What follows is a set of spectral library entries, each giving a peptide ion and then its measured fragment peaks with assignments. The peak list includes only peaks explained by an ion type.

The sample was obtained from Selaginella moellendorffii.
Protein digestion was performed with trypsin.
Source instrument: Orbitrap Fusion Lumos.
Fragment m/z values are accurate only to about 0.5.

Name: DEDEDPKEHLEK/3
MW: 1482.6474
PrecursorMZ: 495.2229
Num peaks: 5
245.1 6 b2
441.0 96 y7(2+)
604.3 23 b5
605.4 7 b5 13C
620.6 100 y10(2+)
Confidence in the match: probable, 90%

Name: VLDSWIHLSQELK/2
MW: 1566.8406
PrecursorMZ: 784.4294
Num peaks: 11
604.5 41 y5
621.2 44 y10(2+)
717.7 36 y6
851.7 24 b7
854.7 100 y7
855.8 34 y7 13C
964.8 39 b8
967.8 59 y8
968.8 34 y8 13C
1309.0 38 b11
1422.0 24 b12
Confidence in the match: secure, 98%

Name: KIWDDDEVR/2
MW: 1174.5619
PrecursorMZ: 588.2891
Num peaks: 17
274.3 13 y2
403.4 8 y3
518.4 7 y4
543.3 17 b4
579.7 100 precursor-H2O(2+)
633.5 22 y5
634.5 9 y5 13C
658.5 7 b5
748.5 16 y6
749.5 10 y6 13C
773.4 14 b6
902.7 23 b7
934.6 77 y7
935.6 44 y7 13C
1001.7 5 b8
1047.7 42 y8
1048.7 33 y8 13C
Confidence in the match: secure, 99%

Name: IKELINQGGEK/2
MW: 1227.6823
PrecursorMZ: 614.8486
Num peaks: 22
371.4 10 b3
390.2 4 y4
466.5 4 b4-H2O
484.3 13 b4
518.4 8 y5
558.6 42 y10(2+)
597.6 31 b5
598.6 6 b5 13C
632.4 25 y6
633.4 10 y6 13C
711.7 5 b6
745.6 35 y7
746.6 11 y7 13C
821.6 3 b7-H2O
839.6 5 b7
858.7 36 y8
859.6 13 y8 13C
969.7 6 y9-H2O
970.8 5 y9-H2O 13C
987.7 100 y9
988.7 47 y9 13C
1082.8 7 b10
Confidence in the match: secure, 99%

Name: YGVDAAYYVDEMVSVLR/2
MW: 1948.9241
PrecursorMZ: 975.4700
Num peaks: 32
435.3 9 b4
474.5 20 y4
475.4 7 y4 13C
573.5 11 y5
577.4 11 b6
704.6 12 y6
722.5 8 b7-H2O
740.5 20 b7
833.7 15 y7
834.8 7 y7 13C
875.6 8 a8
903.5 22 b8
904.6 12 b8 13C
948.7 50 y8
949.7 30 y8 13C
1002.6 7 b9
1047.8 61 y9
1048.8 31 y9 13C
1099.8 7 b10-H2O
1117.8 11 b10
1210.9 100 y10
1211.9 71 y10 13C
1374.0 70 y11
1375.0 53 y11 13C
1377.9 8 b12
1378.9 7 b12 13C
1445.1 30 y12
1446.0 32 y12 13C
1476.9 16 b13
1477.9 13 b13 13C
1516.1 9 y13
1517.0 10 y13 13C
Confidence in the match: secure, 99%